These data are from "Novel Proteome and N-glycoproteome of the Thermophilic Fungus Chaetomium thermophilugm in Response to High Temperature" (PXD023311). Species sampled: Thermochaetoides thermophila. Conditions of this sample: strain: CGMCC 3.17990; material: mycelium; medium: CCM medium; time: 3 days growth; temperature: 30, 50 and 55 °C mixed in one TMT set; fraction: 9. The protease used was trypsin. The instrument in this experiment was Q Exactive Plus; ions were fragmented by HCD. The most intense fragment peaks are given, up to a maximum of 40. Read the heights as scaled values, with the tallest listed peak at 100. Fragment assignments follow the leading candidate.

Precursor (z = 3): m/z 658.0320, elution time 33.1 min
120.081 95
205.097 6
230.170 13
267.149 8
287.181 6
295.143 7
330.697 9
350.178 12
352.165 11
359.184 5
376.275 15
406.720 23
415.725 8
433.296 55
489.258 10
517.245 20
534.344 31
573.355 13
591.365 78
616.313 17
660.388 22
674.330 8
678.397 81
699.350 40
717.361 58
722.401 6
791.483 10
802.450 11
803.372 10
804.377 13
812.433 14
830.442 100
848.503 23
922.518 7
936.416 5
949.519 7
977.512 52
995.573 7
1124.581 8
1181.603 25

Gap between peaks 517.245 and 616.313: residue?
Difference 99.068, in line with valine (V) (residue mass 99.068).

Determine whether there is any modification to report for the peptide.
Modified: yes (a TMT 6/10/11-plex tag on the N-terminus and a TMT 6/10/11-plex tag on K15).

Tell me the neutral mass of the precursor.
Mass (neutral) 1971.074 Da, computed as (m/z − 1.00728) × 3.

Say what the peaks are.
120.081: Imm-F
205.097: int. FG
230.170: cleaved tag
267.149: int. FF-CO
287.181: y4-H2O 2+
295.143: int. FF
330.697: y5-H2O 2+
352.165: int. FFG
376.275: y1
433.296: y2
517.245: b3
534.344: y3
573.355: y4-H2O
591.365: y4
616.313: b4
660.388: y5-H2O
678.397: y5
699.350: b5-H2O
717.361: b5
791.483: y6
802.450: a6
812.433: b6-H2O
830.442: b6
848.503: y7
949.519: a7
977.512: b7
995.573: y8
1124.581: b8
1181.603: b9

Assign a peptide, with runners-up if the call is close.
[TMT6plex]-DGDVTLFFGLSGTGK[TMT6plex] - 0.99

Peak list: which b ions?
b3, b4, b5, b6, b7, b8 and b9.

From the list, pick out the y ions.
y1, y2, y3, y4, y5, y6, y7 and y8.

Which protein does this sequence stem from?
Phosphoenolpyruvate carboxykinase (ATP) (CTHT_0044390, G0S935, Chaetomium thermophilum), residues 288 to 302.